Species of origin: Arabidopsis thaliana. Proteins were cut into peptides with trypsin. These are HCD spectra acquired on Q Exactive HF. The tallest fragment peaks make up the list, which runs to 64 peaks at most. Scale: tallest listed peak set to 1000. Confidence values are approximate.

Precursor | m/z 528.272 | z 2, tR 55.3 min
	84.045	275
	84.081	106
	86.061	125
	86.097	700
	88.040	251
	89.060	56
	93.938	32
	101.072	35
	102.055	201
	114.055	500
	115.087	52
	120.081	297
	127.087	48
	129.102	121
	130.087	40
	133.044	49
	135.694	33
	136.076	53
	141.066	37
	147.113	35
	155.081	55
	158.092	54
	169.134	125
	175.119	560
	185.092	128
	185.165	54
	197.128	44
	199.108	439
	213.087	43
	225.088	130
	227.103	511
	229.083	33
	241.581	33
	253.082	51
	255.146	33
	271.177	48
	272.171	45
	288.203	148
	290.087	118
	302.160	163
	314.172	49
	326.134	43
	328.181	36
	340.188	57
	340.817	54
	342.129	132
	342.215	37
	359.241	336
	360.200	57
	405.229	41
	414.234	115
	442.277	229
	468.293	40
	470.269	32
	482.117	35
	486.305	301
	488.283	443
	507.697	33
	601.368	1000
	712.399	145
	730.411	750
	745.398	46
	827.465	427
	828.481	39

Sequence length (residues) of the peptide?
Residue count: 9.

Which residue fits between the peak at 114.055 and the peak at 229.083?
Gap 115.028: aspartate (D), residue mass 115.027.

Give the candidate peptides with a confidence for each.
[Acetyl]-ADPELEAIR
How sure: very strong

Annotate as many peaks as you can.
84.045,E-H2O immonium
86.061,a1
86.097,L/I immonium
88.040,D immonium
102.055,E immonium
114.055,b1
158.092,y1-NH3
175.119,y1
185.092,DP-CO internal
199.108,PE-CO internal
213.087,DP internal
227.103,PE internal
229.083,b2
271.177,y2-NH3
288.203,y2
314.172,LEA internal
326.134,b3
340.188,PEL internal
342.129,DPE internal
342.215,y3-NH3
359.241,y3
405.229,y7-H2O++
414.234,y7++
470.269,y4-H2O
488.283,y4
601.368,y5
712.399,y6-H2O
730.411,y6
827.465,y7

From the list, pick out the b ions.
b1, b2 and b3.

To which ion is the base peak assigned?
It is y5 at m/z 601.368: the last 5 residues (LEAIR), charge 1+.

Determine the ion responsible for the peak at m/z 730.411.
m/z 730.411 corresponds to y6, i.e. the last 6 residues (ELEAIR), charge 1+.

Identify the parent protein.
Uncharacterized protein (At1g29850, A0A178W4B8), residues 2 to 10 (other genes whose proteins hold it: 1).